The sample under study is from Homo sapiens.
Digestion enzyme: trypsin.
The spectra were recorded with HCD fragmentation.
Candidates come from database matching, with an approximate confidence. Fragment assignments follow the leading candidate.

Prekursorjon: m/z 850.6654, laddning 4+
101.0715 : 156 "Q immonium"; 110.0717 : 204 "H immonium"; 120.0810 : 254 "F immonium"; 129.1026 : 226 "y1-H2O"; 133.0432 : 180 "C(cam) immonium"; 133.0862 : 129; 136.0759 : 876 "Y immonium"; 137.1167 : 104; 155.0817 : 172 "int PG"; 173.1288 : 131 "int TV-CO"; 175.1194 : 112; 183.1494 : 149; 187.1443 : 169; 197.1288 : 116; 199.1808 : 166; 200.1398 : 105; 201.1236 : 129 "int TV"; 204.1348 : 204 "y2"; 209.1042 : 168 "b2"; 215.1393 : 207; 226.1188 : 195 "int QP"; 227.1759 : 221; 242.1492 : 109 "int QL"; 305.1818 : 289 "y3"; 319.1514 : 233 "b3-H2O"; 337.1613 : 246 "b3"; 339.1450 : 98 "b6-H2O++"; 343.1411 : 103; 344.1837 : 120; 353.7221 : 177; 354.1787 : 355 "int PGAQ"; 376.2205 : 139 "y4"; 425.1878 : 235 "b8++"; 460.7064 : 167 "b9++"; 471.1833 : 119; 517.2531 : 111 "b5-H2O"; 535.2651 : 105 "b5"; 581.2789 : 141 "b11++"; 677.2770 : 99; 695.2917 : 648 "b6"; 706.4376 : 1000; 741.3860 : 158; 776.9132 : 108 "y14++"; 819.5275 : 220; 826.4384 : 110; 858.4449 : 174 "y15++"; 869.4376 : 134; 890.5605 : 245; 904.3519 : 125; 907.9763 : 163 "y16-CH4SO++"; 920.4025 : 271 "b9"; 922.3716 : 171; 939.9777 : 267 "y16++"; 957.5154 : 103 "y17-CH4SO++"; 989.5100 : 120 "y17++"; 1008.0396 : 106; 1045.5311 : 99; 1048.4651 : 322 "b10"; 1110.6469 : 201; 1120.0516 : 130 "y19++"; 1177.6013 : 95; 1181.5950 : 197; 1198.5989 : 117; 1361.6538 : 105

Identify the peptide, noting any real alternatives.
{"HAQPTC[+57.0215]PGAQLC[+57.0215]TVYYASLNFRDIM[+15.9949]LATGK": "very strong"}

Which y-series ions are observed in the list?
y2, y3, y4, y14, y15, y16, y17 and y19.

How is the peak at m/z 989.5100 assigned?
Ion y17++ is the peak at m/z 989.5100: the last 17 residues (VYYASLNFRDIMLATGK), charge 2+.

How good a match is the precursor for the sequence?
The expected m/z is 850.6625, making the error +3.4 ppm.

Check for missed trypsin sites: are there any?
1 found, after R22.